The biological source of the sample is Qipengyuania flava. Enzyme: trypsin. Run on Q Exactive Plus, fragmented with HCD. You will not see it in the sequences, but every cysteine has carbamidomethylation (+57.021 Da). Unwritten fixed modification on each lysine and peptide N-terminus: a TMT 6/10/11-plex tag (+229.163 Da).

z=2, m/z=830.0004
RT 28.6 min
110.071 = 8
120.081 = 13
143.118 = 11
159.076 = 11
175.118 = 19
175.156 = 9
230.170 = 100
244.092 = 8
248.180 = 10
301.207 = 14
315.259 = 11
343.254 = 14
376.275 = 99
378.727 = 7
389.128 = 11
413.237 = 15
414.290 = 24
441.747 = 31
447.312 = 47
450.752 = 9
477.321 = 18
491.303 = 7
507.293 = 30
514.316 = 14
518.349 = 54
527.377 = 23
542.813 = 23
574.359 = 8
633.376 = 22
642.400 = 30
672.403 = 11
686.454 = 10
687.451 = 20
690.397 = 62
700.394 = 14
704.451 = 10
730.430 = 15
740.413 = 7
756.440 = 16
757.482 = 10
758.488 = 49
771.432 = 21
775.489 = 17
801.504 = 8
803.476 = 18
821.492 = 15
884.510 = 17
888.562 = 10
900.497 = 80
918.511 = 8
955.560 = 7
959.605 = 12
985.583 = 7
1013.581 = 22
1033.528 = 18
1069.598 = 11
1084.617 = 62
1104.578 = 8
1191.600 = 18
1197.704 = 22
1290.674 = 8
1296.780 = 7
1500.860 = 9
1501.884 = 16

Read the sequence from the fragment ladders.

In neutral form, the 2+ precursor at m/z 830.0004 has a mass of 1657.986 Da.

y series, C-terminal end first, starting from the mass of water plus a proton (19.018):
y1 376.275: +357.257 = K(+229.16)
y2 477.321: +101.046 = T
y4 704.451: +227.130 = a gap that could be A + R, or L/I + N, or Q + V
y5 775.489: +71.038 = A
y6 888.562: +113.073 = L/I
y7 959.605: +71.043 = A
What is left from the last y ion to MH+: 699.39 = a gap, left open

b series, read from the N-terminus, beginning at a proton (1.007):
b1 343.254: +342.247 = L/I with the terminal +229.16
b3 514.316: +171.062 = a gap that could be G + N
b4 700.394: +186.078 = W
b5 771.432: +71.038 = A
b6 884.510: +113.078 = L/I
b7 955.560: +71.050 = A
b8 1069.598: +114.038 = N
Between the last b ion and the whole peptide (MH+ - H2O): 571.38 = a gap, left open

The complement of y 477.321 lies 113.08 from b 1069.598: L/I

What the steps support is L[171.062 Da]WALANLTK; they leave the rest open. Any L could be I.

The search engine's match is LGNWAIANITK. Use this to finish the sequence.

GN accounts for the 171.062 gap (calc. 171.064).
Total: 1657.992 Da calculated, 1657.986 Da from the precursor.

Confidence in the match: confident
Explained peaks: 230.17 is cleaved tag; 315.26 is a_1+; 343.25 is b_1+; 376.28 is y_1+; 477.32 is y_2+; 514.32 is b_3+; 672.40 is a_4+; 700.39 is b_4+; 704.45 is y_4+; 757.48 is y_5-H2O+; 771.43 is b_5+; 775.49 is y_5+; 821.49 is parent-NH3++; 884.51 is b_6+; 888.56 is y_6+; 955.56 is b_7+; 959.61 is y_7+; 1069.60 is b_8+
Another precursor seems to contribute: AILDNSGLAIVSADDLGDAAK, 3+, precursor 829.79. Ions: 414.29 is b_2+; 447.31 is y_2+; 518.35 is y_3+; 527.38 is b_3+; 633.38 is y_4+; 642.40 is b_4+; 690.40 is y_5+; 756.44 is b_5+; 803.48 is y_6+; 900.50 is b_7+; 918.51 is y_7+; 1013.58 is b_8+; 1033.53 is y_8+; 1084.62 is b_9+; 1191.60 is y_10+; 1197.70 is b_10+; 1290.67 is y_11+